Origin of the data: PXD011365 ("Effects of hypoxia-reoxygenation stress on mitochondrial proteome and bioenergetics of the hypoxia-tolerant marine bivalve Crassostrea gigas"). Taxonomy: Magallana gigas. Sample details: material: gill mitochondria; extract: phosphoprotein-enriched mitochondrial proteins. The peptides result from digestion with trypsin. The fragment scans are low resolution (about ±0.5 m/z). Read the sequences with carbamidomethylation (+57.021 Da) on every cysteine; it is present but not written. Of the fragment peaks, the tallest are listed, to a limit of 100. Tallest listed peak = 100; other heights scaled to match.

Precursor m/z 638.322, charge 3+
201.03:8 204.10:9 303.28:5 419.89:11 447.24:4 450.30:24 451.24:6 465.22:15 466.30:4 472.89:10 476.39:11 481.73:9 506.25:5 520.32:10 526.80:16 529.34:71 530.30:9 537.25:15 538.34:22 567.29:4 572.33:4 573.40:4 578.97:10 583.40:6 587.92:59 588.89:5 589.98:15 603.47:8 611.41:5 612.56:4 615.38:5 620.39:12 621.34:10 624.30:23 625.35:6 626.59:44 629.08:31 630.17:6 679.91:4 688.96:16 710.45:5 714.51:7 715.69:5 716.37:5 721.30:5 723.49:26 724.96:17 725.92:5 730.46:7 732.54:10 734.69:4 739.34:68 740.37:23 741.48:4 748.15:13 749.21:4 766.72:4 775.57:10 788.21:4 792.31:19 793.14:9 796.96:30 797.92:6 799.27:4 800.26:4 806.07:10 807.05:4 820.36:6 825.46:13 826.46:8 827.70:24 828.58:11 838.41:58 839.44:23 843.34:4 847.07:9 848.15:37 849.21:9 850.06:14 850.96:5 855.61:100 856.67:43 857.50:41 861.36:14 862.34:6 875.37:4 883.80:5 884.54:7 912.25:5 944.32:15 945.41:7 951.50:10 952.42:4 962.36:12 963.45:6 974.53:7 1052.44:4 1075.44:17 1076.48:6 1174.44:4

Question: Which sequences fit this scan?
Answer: AEYTPDALTLVDSSFVGK
How sure: confident

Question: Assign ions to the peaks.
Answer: 201.03 (b2) | 204.10 (y2) | 303.28 (y3) | 419.89 (y8 2+) | 447.24 (b4-H2O) | 450.30 (y4) | 451.24 (y4 iso1) | 465.22 (b4) | 466.30 (b4 iso1) | 472.89 (b9-H2O 2+) | 476.39 (y9 2+) | 481.73 (b9 2+) | 526.80 (y10 2+) | 529.34 (b10-H2O 2+) | 537.25 (y5) | 538.34 (b10 2+) | 578.97 (b11-H2O 2+) | 583.40 (y11 2+) | 587.92 (b11 2+) | 624.30 (y6) | 625.35 (y6 iso1) | 688.96 (b13 2+) | 721.30 (y7-H2O) | 723.49 (b14-H2O 2+) | 724.96 (y14 2+) | 732.54 (b14 2+) | 739.34 (y7) | 740.37 (y7 iso1) | 748.15 (b7) | 749.21 (b7 iso1) | 775.57 (y15 2+) | 796.96 (b15-H2O 2+) | 806.07 (b15 2+) | 820.36 (y8-H2O) | 838.41 (y8) | 839.44 (y8 iso1) | 843.34 (b8-H2O) | 848.15 (y16-H2O 2+) | 855.61 (b16 2+) | 861.36 (b8) | 862.34 (b8 iso1) | 951.50 (y9) | 952.42 (y9 iso1) | 962.36 (b9) | 963.45 (b9 iso1) | 1075.44 (b10) | 1076.48 (b10 iso1)

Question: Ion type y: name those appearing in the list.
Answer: y2, y3, y4, y5, y6, y7, y8, y9, y10, y11, y14 and y15.

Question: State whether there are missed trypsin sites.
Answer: None were missed.

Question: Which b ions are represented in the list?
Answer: b2, b4, b7, b8, b9, b10, b11, b13, b14, b15 and b16.

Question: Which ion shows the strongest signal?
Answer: The ion observed at m/z 855.61 is b16 2+. It represents the first 16 residues (AEYTPDALTLVDSSFV), charge 2+.